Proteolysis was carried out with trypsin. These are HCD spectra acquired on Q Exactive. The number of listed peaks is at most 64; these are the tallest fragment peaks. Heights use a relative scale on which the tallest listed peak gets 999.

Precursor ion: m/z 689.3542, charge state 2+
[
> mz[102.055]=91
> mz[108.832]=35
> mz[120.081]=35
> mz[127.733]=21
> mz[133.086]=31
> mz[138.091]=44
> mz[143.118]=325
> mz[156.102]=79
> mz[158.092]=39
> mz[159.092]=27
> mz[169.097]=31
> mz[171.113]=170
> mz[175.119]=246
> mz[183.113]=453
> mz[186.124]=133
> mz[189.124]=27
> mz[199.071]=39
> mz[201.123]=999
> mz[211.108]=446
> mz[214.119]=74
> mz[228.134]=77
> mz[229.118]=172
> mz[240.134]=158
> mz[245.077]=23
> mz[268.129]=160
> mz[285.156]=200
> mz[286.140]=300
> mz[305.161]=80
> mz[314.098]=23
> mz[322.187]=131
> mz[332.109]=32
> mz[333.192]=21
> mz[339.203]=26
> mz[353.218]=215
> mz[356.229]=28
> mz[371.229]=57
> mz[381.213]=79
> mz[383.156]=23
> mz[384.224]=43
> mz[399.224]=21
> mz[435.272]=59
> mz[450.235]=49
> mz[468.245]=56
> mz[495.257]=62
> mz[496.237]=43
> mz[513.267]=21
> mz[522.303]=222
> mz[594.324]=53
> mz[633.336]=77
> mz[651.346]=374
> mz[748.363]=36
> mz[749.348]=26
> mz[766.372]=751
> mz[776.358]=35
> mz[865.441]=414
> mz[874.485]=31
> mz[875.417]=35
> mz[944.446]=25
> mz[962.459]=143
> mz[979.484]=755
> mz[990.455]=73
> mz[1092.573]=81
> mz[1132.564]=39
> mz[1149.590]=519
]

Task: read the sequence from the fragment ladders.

Precursor at m/z 689.3542 and 2+, hence neutral mass 1376.694 Da.

Take water plus a proton (19.018) as the start and read the y series from the C-terminus:
y1 175.119: +156.101 = R
y2 322.187: +147.068 = F
y3 435.272: +113.085 = L/I
y4 522.303: +87.031 = S
y5 651.346: +129.043 = E
y6 766.372: +115.026 = D
y7 865.441: +99.069 = V
y8 979.484: +114.043 = N
y9 1092.573: +113.089 = L/I
y10 1149.590: +57.017 = G
Beyond the last y ion, up to the whole peptide (MH+): 228.11 = perhaps D + L/I, or E + V, or M + P (order unknown)

In the b series, reading runs from the N-terminus and begins at a proton (1.007):
b2 229.118: +228.111 = perhaps D + L/I, or E + V, or M + P (order unknown)
b3 286.140: +57.022 = G
b4 399.224: +113.084 = L/I
b5 513.267: +114.043 = N

These steps get as far as [228.111]GLNVDESLFR, leaving the gaps open. L is written for L/I.

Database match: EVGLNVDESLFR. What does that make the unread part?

EV accounts for the 228.111 gap (calc. 228.111).
Peptide mass: 1376.694 Da (calculated).

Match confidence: 0.99
Fragment ions: 175.119 is y1 | 322.187 is y2 | 435.272 is y3 | 522.303 is y4 | 651.346 is y5 | 766.372 is y6 | 865.441 is y7 | 979.484 is y8 | 1092.573 is y9 | 1149.590 is y10 | 229.118 is b2 | 286.140 is b3 | 399.224 is b4 | 513.267 is b5 | 158.092 is y1-NH3 | 305.161 is y2-NH3 | 633.336 is y5-H2O | 748.363 is y6-H2O | 749.348 is y6-NH3 | 962.459 is y8-NH3 | 1132.564 is y10-NH3 | 211.108 is b2-H2O | 268.129 is b3-H2O | 381.213 is b4-H2O | 495.257 is b5-H2O | 496.237 is b5-NH3 | 594.324 is b6-H2O | 102.055 is a1 | 201.123 is a2 | 371.229 is a4 | 143.118 is internal GL-CO | 171.113 is internal GL | 186.124 is internal NV-CO | 214.119 is internal NV | 228.134 is internal LN | 245.077 is internal DE | 285.156 is internal GLN | 314.098 is internal DES-H2O | 332.109 is internal DES | 384.224 is internal VGLN | 120.081 is immonium F